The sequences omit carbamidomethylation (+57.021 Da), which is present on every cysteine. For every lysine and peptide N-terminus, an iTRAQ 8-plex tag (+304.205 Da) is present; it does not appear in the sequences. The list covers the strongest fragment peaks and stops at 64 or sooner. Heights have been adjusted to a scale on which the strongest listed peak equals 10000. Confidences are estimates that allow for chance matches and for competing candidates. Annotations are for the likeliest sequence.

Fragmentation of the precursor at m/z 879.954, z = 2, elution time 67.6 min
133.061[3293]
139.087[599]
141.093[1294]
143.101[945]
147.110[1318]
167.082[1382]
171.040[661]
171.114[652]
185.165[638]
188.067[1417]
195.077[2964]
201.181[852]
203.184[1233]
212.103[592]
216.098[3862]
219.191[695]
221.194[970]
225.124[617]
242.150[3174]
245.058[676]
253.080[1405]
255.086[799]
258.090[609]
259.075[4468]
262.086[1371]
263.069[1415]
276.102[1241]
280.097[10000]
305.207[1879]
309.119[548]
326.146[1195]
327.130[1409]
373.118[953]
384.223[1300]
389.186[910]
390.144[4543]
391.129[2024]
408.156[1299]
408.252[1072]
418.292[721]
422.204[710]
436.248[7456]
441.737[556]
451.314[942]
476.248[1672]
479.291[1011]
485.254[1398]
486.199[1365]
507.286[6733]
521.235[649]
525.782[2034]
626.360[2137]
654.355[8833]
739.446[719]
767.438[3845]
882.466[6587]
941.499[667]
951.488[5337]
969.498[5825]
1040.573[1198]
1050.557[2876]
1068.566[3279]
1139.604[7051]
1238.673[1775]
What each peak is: 133.061 = y1 +N | 280.097 = y2 +M(ox) | 408.156 = y3 +Q | 521.235 = y4 +L | 436.248 = b1 +M | 507.286 = b2 +A | 654.355 = b3 +F | 767.438 = b4 +I | 882.466 = b5 +D | 969.498 = b6 +S | 1068.566 = b7 +V | 1139.604 = b8 +A | 1238.673 = b9 +V | 216.098 = y2-CH4SO | 262.086 = y2-H2O | 263.069 = y2-NH3 | 390.144 = y3-H2O | 391.129 = y3-NH3 | 951.488 = b6-H2O | 1050.557 = b7-H2O | 408.252 = a1 | 479.291 = a2 | 626.360 = a3 | 739.446 = a4 | 941.499 = a6 | 1040.573 = a7 | 171.114 = int. VA | 242.150 = int. LQ | 276.102 = int. QM(ox) | 389.186 = int. LQM(ox)
Sequence: MAFIDSVAVLQM(ox)N [firm, 99%]
Share of listed intensity explained: 71%; Bonds covered: 12 of 12; Precursor neutral mass: 1757.893 Da; Cleavage: one end was not made by the enzyme; Residues the ladder does not order: none

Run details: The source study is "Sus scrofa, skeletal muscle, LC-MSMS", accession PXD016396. This sample is of Sus scrofa domesticus origin. The proteins were cleaved with trypsin. The mass spectrometer used was Orbitrap Fusion, with HCD as the fragmentation method.